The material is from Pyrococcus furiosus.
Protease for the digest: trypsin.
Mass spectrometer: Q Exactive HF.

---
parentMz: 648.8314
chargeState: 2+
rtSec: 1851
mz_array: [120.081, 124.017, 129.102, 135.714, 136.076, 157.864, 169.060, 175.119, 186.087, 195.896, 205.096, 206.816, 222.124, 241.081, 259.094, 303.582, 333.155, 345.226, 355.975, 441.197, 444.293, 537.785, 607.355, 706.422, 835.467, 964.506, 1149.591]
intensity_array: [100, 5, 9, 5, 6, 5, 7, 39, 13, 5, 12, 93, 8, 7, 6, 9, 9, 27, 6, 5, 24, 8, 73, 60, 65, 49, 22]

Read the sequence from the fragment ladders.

The precursor ion at m/z 648.8314 carries charge 2+, so its neutral mass is 1295.648 Da.

Stepping through the y ions from the C-terminus, beginning from water plus a proton (19.018):
y1 175.119: +156.101 = R
y3 345.226: +170.107 = possibly A + V, or G + L/I
y4 444.293: +99.067 = V
y5 607.355: +163.062 = Y
y6 706.422: +99.067 = V
y7 835.467: +129.045 = E
y8 964.506: +129.039 = E
y10 1149.591: +185.085 = possibly A + N, or G + Q
Step from the last y ion to MH+: 147.06 = F

b ladder as read from the N-terminus, with a proton (1.007) as the base:
b2 205.096: +204.089 = possibly F + G
b3 333.155: +128.059 = Q

The complement of y 1149.591 lies 57.02 from b 205.096: G

From these steps alone: FGQEEVYV{170.107}R.

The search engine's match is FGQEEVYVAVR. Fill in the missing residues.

170.107 = AV (calculated 170.106)
Calculated mass 1295.651 Da; observed 1295.648 Da.

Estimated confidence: 99%
Annotation:
y1	175.12
y3	345.23
y4	444.29
y5	607.36
y6	706.42
y7	835.47
y8	964.51
y10	1149.59
b2	205.10
b3	333.16
y9-H2O++	537.79
int GQ	186.09
int EE-H2O	241.08
int EE	259.09
imm. F	120.08
imm. Y	136.08